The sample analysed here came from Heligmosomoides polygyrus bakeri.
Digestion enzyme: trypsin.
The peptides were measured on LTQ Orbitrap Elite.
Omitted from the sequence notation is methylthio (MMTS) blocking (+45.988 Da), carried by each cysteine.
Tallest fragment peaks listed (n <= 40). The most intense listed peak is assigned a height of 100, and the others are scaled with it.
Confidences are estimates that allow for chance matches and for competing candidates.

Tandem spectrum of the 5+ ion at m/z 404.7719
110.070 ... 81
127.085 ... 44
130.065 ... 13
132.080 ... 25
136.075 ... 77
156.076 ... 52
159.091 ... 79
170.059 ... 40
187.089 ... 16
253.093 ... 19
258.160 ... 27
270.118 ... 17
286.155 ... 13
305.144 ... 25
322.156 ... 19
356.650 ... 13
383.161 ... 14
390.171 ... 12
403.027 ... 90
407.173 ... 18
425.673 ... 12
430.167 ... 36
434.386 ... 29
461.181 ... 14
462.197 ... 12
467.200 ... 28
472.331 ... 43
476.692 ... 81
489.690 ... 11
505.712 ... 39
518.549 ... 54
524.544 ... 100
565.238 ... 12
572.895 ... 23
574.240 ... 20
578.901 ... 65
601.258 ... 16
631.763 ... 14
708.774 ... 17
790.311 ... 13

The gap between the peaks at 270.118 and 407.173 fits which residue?
A residue mass of 137.059, that of histidine (H), matches the observed gap of 137.055.

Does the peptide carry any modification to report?
No.

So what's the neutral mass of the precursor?
The value is 2018.823 Da, the product of (m/z − 1.00728) and 5.

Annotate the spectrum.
{"y1": 156.076, "y2": 270.118, "y3": 407.173, "y5": 601.258, "y8²⁺": 462.197, "y10²⁺": 574.240, "y10³⁺": 383.161, "y11²⁺": 631.763, "y12³⁺": 467.200, "y14³⁺": 524.544, "y15³⁺": 578.901, "b2": 286.155, "b8²⁺": 505.712, "y2-NH3": 253.093, "y6-NH3²⁺": 356.650, "y10-H2O²⁺": 565.238, "a2": 258.160, "imm(H)": 110.070, "imm(Y)": 136.075, "imm(W)": 159.091}

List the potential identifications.
VWYGDHDHSGHQGHHNH (confident)

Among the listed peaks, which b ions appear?
b2 and b8.

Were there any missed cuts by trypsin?
No site was missed.

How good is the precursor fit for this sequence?
With a calculated m/z of 404.7727, the error comes to -1.9 ppm.

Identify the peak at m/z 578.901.
m/z 578.901 is identified as y15³⁺, representing the last 15 residues (YGDHDHSGHQGHHNH), charge 3+.